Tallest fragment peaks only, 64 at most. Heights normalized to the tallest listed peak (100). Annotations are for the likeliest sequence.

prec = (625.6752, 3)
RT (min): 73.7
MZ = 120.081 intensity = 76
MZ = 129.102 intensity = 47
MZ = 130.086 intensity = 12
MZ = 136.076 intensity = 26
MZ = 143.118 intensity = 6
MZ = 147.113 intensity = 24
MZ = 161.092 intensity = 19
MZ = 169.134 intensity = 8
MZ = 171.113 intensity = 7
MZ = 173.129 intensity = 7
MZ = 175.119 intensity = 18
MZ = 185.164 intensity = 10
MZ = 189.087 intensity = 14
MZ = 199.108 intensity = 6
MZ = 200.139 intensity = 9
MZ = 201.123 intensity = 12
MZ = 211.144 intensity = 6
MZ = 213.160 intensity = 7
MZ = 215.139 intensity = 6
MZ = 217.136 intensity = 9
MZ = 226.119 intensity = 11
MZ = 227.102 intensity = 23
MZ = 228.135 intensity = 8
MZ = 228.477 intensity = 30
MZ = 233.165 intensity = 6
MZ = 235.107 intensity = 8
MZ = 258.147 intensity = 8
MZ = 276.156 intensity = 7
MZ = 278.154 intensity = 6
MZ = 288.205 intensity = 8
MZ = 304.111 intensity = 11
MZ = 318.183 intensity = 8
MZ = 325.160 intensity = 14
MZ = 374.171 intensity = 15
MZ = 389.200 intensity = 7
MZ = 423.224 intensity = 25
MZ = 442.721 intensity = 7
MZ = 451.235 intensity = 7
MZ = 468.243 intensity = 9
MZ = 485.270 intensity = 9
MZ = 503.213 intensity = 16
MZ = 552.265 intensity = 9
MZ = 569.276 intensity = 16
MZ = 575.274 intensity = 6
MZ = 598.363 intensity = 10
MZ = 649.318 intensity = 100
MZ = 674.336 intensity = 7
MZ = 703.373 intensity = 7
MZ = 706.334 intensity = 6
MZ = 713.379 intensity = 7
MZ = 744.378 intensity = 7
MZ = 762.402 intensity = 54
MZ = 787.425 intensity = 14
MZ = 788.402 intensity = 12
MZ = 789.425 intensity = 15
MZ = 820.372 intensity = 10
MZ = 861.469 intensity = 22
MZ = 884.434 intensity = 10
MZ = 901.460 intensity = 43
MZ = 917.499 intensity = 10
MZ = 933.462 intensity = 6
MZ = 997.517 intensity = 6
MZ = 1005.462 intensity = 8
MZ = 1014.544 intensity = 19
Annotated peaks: 147.113 -> y1+ +K, 276.156 -> y2+ +E, 423.224 -> y3+ +F, 552.265 -> y4+ +E, 649.318 -> y5+ +P, 325.160 -> y5++, 762.402 -> y6+ +L, 861.469 -> y7+ +V, 189.087 -> b2+ +TS, 304.111 -> b3+ +D, 674.336 -> b6+ +IKE, 787.425 -> b7+ +L, 901.460 -> b8+ +N, 451.235 -> b8++, 1014.544 -> b9+ +I, 129.102 -> y1-H2O+, 130.086 -> y1-NH3+, 258.147 -> y2-H2O+, 884.434 -> b8-NH3+, 442.721 -> b8-NH3++, 997.517 -> b9-NH3+, 161.092 -> a2+, 185.164 -> IV-CO internal, 199.108 -> PE-CO internal, 200.139 -> LN-CO internal, 211.144 -> LP internal, 213.160 -> IV internal, 227.102 -> PE internal, 228.135 -> LN internal, 374.171 -> PEF internal, 485.270 -> KELN internal, 503.213 -> PEFE internal, 120.081 -> imm F
Sequences that fit:
1) TSDIKELNIVLPEFEK (0.99)
Modifications: none
Monoisotopic mass: 1874.0037 Da
Precursor error: +0.0 ppm
Explained intensity: 68%
Cleavages seen: 12 of 15
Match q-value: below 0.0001
Protein match: Centromere protein U (CENPU, Q71F23)
Protein positions: 245-260
Precursor neutral mass: 1874.004 Da
Order not shown by the fragments: T1-S2, I4-E6

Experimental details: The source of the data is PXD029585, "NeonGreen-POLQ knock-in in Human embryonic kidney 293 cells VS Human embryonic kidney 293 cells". Source organism: Homo sapiens. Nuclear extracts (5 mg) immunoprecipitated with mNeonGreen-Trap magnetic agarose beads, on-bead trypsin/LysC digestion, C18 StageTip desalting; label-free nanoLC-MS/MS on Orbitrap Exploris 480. The sample: strain: HEK-293T; material: nuclear extract; extract: mNeonGreen-Trap immunoprecipitation. Proteolysis was carried out with trypsin. These are HCD spectra acquired on Orbitrap Exploris 480.